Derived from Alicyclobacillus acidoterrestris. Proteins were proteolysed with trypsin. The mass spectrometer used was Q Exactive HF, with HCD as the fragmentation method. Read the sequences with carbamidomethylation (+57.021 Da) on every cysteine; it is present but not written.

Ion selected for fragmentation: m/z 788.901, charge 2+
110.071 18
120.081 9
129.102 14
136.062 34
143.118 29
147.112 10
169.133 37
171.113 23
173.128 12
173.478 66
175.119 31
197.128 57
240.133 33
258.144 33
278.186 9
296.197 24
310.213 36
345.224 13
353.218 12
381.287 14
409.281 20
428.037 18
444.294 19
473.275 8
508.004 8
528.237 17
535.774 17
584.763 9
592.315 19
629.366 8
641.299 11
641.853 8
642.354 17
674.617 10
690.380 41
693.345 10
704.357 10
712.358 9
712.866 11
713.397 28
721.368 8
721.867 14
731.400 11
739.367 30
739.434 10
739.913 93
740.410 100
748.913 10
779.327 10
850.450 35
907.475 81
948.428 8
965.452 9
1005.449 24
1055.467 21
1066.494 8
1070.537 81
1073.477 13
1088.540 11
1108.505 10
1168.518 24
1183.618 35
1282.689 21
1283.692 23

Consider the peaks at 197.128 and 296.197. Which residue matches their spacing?
Taking the difference yields 99.069, in agreement with valine (V), residue mass 99.068.

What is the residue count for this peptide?
It has 14 residues.

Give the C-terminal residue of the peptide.
Arginine [R].

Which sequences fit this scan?
VPVLYGHAES(ph)VAVR, confident, 99%

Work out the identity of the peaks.
175.119 y1
345.224 y3
444.294 y4
948.428 y8
1005.449 y9
1168.518 y10
584.763 y10++
641.299 y11++
739.367 y13++
197.128 b2
296.197 b3
409.281 b4
629.366 b6
642.354 y6-H3PO4
713.397 y7-H3PO4
850.450 y8-H3PO4
907.475 y9-H3PO4
1070.537 y10-H3PO4
535.774 y10-H3PO4++
1183.618 y11-H3PO4
592.315 y11-H3PO4++
1282.689 y12-H3PO4
641.853 y12-H3PO4++
690.380 y13-H3PO4++
278.186 b3-H2O
169.133 a2
381.287 a4
739.913 parent-H3PO4++
143.118 int(VA-CO)
171.113 int(VA)
310.213 int(PVL)
473.275 int(PVLY)
110.071 Imm-H
740.410 parent-H3PO4++ M+1
1283.692 y12-H3PO4 M+1

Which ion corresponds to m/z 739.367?
m/z 739.367 = y13++; the last 13 residues (PVLYGHAESVAVR), charge 2+.

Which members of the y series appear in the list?
y1, y3, y4, y8, y9, y10, y11 and y13.